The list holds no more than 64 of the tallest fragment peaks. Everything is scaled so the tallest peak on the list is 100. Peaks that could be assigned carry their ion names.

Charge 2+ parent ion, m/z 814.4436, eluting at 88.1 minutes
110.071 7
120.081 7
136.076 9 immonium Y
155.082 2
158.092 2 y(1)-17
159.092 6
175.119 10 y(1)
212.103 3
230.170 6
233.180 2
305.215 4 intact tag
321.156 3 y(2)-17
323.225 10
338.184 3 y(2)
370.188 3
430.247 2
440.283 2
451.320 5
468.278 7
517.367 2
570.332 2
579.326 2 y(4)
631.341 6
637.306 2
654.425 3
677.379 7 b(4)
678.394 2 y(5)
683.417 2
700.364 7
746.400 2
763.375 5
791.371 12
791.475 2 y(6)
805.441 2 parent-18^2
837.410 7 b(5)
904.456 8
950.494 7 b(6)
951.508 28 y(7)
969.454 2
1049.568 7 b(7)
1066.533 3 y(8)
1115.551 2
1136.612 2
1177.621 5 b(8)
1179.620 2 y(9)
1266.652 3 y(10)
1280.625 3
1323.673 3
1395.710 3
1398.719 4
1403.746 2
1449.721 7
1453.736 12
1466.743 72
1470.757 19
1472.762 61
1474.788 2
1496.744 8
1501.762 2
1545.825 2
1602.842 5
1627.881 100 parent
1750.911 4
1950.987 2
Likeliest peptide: [TMTpro]-GSLDC[Carbamidomethyl]LVQIYR
How sure: confident
Mods: a TMTpro tag on the N-terminus and carbamidomethylation on C5 | Calculated mass: 1626.8724 Da | Precursor mass error: +0.1 ppm | Matched intensity: 38% | Source protein: Mitochondrial basic amino acids transporter (Slc25a29, Q5HZE0) | Residues whose order the peaks leave open: none

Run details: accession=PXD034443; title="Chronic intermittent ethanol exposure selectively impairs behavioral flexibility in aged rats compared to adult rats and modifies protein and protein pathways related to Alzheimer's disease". Organism: Rattus norvegicus. Experimental condition: material: hippocampus; time: young adult (8 weeks old at start); tmt mix: ethanol gavage and water gavage rats; fraction: 9. Digestion protease: trypsin. Instrument of acquisition: Q Exactive HF.